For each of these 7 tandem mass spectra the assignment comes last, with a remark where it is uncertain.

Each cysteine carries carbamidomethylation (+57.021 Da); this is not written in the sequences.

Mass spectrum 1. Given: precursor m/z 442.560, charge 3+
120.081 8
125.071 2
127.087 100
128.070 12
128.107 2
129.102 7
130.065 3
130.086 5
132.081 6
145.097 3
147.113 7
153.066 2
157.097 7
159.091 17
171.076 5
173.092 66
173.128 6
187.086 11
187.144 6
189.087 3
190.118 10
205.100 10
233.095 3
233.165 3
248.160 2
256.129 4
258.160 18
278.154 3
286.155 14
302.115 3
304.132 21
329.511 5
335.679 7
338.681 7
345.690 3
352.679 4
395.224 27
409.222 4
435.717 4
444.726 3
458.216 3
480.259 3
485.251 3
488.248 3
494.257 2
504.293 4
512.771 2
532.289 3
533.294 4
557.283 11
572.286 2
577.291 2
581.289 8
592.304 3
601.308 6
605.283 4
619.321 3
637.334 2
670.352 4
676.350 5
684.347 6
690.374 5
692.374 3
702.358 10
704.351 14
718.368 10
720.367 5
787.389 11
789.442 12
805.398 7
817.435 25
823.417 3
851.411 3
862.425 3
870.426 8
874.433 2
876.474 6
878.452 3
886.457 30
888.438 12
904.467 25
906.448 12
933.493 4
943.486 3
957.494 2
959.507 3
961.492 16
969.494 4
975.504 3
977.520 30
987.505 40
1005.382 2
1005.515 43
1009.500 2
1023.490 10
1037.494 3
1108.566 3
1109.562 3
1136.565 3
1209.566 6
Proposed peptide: unassigned

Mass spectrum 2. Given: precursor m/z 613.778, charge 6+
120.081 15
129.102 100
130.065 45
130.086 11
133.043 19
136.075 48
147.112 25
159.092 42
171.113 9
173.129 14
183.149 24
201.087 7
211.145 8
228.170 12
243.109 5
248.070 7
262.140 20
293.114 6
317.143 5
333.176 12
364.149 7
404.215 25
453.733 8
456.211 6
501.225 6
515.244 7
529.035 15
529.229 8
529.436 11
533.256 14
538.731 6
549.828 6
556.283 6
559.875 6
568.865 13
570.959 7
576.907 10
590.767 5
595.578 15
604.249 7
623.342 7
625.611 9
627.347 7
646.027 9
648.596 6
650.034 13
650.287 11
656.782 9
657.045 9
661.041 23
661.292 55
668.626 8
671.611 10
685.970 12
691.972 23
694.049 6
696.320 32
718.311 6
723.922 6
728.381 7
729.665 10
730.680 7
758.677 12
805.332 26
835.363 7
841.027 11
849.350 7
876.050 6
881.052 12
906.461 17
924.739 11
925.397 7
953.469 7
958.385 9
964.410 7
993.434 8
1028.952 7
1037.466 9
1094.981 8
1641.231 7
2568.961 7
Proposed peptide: unknown

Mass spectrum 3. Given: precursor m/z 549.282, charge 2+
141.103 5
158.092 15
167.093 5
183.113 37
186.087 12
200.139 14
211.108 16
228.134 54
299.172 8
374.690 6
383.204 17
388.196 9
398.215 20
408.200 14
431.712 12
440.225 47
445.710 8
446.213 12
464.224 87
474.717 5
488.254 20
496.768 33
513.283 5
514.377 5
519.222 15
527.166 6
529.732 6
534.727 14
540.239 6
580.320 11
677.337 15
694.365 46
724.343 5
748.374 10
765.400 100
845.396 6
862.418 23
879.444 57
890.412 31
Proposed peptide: unidentified

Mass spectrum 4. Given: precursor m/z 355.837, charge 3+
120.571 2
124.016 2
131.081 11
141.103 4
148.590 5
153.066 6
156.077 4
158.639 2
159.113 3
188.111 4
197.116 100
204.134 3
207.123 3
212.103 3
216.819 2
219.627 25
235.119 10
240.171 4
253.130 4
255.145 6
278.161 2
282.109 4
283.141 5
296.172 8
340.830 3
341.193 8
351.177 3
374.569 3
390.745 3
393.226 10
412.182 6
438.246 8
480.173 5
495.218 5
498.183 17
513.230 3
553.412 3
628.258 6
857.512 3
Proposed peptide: no peptide assigned

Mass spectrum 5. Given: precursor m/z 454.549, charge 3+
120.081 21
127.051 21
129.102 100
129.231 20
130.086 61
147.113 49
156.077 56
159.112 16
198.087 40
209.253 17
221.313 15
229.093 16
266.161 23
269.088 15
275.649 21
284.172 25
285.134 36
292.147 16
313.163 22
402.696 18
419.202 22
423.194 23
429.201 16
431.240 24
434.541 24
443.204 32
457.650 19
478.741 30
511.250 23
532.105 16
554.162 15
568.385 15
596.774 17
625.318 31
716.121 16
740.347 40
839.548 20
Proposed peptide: unknown

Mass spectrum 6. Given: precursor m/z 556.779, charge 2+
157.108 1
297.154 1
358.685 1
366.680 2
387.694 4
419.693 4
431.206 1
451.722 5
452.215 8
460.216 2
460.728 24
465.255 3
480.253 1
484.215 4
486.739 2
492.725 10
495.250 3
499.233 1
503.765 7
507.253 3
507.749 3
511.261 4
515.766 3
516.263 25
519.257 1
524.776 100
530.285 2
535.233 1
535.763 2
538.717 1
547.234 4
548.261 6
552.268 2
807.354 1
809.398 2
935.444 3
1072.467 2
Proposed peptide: unknown

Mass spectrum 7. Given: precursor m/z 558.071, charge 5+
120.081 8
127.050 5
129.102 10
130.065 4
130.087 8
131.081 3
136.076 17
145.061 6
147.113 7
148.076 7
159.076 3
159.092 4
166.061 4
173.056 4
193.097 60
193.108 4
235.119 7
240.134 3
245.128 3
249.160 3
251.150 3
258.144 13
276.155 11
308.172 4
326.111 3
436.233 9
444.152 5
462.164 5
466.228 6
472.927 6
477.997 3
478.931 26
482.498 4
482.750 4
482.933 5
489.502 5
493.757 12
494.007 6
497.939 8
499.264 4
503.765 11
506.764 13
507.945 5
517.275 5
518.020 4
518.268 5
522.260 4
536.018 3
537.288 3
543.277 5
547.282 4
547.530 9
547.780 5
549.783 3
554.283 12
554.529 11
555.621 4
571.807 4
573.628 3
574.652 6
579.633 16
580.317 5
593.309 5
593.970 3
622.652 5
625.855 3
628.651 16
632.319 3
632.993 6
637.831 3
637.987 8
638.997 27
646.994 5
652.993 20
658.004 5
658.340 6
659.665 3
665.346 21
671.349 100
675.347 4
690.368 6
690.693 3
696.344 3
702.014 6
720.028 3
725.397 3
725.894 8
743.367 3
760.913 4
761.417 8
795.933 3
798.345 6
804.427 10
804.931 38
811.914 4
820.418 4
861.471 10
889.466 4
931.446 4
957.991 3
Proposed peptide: none found

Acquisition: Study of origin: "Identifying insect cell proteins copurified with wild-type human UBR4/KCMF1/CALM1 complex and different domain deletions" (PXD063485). Source species: Trichoplusia ni. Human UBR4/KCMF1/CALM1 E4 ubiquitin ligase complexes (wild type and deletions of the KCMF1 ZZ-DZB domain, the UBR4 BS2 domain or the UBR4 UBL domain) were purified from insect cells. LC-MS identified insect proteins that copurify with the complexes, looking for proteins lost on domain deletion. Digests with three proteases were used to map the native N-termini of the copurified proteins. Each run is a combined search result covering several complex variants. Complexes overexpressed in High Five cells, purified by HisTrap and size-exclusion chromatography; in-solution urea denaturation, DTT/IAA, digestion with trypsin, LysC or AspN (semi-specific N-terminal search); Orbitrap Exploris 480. The peptides result from digestion with trypsin. The spectra come from Orbitrap Exploris 480, and fragmentation was by HCD.